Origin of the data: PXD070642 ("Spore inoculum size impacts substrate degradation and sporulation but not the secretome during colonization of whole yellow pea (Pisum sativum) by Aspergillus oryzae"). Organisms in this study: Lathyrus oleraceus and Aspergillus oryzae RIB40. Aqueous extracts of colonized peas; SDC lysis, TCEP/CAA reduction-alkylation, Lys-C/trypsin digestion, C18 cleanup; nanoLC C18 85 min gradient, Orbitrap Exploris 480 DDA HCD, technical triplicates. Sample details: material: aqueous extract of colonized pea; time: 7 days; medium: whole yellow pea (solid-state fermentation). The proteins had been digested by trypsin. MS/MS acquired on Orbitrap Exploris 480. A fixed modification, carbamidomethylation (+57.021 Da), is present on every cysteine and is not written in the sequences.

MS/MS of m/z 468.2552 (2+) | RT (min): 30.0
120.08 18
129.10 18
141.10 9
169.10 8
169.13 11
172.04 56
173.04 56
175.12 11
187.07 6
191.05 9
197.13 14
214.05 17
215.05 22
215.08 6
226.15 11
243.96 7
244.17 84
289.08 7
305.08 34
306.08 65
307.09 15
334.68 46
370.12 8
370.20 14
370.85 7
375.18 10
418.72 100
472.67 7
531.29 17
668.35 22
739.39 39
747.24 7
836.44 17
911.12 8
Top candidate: VPAHDQIR
Confidence: firm, 99%
PTMs: none; Calculated mass: 934.4985 Da; Mass error: -2.8 ppm; Share of listed intensity explained: 37%; Cleavages seen: 5 of 7; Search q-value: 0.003; Species: Aspergillus oryzae; Observed mass: 934.496 Da; Specificity: one end was not made by the enzyme; Residues whose order the peaks leave open: D5-I7
Peak annotations:
169.13: a2
175.12: y1
197.13: b2
334.68: y5++
370.20: y6++
418.72: y7++
531.29: y4
668.35: y5
739.39: y6
836.44: y7